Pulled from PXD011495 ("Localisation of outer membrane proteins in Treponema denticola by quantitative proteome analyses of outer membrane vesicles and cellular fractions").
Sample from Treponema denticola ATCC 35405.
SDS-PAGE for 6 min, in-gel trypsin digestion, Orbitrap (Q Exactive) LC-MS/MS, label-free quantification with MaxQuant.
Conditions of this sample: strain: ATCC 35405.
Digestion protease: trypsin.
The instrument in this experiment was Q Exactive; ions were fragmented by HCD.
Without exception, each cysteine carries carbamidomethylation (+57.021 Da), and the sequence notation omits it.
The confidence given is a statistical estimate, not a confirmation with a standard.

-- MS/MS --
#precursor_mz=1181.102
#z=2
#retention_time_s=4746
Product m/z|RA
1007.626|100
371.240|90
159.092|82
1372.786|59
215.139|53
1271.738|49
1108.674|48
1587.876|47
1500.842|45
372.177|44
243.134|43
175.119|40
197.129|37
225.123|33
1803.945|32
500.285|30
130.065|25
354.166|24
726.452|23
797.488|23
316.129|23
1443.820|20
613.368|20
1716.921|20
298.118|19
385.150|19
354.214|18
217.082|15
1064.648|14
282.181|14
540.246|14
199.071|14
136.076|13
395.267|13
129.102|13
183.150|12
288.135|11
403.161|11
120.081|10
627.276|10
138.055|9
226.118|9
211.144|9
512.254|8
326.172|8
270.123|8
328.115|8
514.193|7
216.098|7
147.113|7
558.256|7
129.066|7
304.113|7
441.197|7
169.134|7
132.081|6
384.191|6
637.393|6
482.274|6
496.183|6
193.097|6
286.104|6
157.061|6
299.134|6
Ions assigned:
129.07,int GA
136.08,imm. Y
159.09,imm. W
169.13,int PV-CO
175.12,y1
183.15,int PI-CO
197.13,int PV
199.07,int SE-H2O
211.14,int PI
215.14,a2
216.10,int SGA
217.08,int SE
225.12,b2-H2O
243.13,b2
282.18,int PIA
286.10,int SES-H2O
288.14,int EW-CO
298.12,int EW-H2O
304.11,int SES
316.13,int EW
326.17,int EPV
354.17,b3-H2O
354.21,y3-NH3
371.24,y3
372.18,b3
385.15,int EWS-H2O
395.27,int PIAL
403.16,int EWS
482.27,y4-H2O
500.29,y4
540.25,b4-H2O
558.26,b4
613.37,y5
627.28,b5-H2O
637.39,int PIALIE
726.45,y6
797.49,y7
1007.63,y9
1108.67,y10
1271.74,y11
1372.79,y12
1443.82,y13
1500.84,y14
1587.88,y15
1716.92,y16
1803.95,y17
Best hit: EIEWSESGATYTPIALIEPVR
P(correct): 99%
Could also be: none
Calculated mass: 2360.1900 Da
Matched intensity: 88%
Backbone bonds with an ion: 17 of 20
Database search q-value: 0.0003
Precursor neutral mass: 2360.189 Da